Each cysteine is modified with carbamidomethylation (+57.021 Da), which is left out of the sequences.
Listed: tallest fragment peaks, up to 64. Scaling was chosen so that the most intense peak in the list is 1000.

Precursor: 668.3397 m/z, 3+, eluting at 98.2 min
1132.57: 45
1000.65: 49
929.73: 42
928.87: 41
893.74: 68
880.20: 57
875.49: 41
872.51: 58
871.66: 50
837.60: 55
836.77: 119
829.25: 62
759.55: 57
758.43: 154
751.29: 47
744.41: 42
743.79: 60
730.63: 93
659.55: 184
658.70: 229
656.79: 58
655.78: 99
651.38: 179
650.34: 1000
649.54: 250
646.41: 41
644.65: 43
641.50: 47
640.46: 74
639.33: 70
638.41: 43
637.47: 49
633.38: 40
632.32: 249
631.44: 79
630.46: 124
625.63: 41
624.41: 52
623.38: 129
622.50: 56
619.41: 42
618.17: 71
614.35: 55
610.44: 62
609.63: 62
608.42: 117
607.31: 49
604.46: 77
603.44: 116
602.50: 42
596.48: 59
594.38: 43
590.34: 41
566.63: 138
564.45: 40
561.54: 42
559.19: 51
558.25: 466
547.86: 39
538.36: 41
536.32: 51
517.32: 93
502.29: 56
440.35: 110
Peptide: DEEKMELQEIQLK(ac)EAK
Certainty: 45%
Lower-ranked matches: DEEKMEIQEIQLK(ac)EAK (45%)
Peaks accounted for (top candidate): 517.32 = y4; 566.63 = b9^2; 623.38 = b10^2; 630.46 = y5; 758.43 = y6; 759.55 = y6 13C; 875.49 = b7; 1000.65 = y8; 1132.57 = b9

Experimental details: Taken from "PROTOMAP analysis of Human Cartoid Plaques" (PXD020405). Sample from Homo sapiens. Recorded for this sample: material: carotid atherosclerotic plaque tissue; clinical group: carotid atherosclerosis; method: SDS-PAGE in-gel tryptic digest, label-free LC-MS/MS; fraction: gel band 14. Digest: trypsin. The experiment used CID for fragmentation. Fragment m/z values are accurate only to about 0.5.